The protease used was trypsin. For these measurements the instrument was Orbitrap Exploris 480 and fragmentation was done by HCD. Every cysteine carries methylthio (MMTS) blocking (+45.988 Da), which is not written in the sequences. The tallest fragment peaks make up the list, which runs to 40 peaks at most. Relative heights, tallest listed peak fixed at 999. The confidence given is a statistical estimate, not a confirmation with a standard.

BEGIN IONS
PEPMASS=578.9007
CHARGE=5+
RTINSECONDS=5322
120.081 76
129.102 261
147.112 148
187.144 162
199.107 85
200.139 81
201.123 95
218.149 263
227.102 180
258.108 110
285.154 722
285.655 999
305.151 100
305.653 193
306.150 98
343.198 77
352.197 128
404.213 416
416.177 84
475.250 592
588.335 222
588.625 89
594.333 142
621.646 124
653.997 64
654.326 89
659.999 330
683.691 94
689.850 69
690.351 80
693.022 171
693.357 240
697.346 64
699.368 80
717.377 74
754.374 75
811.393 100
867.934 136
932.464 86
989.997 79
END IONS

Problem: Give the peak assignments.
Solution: y1 147.11; y2 218.15; y4 404.21; y5 475.25; y6 588.34; y7 717.38; b3 352.20; b13²⁺ 654.33; b14²⁺ 689.85; b15²⁺ 754.37; b16²⁺ 811.39; b17²⁺ 867.93; b19³⁺ 660.00; b20³⁺ 693.02; y1-H2O 129.10; y2-H2O 200.14; y2-NH3 201.12; y7-H2O 699.37; a2 187.14; internal PE-CO 199.11; internal PE 227.10; internal AGE 258.11; internal KDV 343.20; b14²⁺ isotope 690.35; b20³⁺ isotope 693.36

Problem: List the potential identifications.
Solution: TLHGLDKPGTSAEAENLKDVPELAGEAK
How sure: 99%

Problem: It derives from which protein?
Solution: Plasma membrane ATPase (Mp_3g12390, A0AAF6B024), residues 885 to 912 (not unique: other genes encoding it, 1).

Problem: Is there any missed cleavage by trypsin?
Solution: Number missed: 1, directly after K18.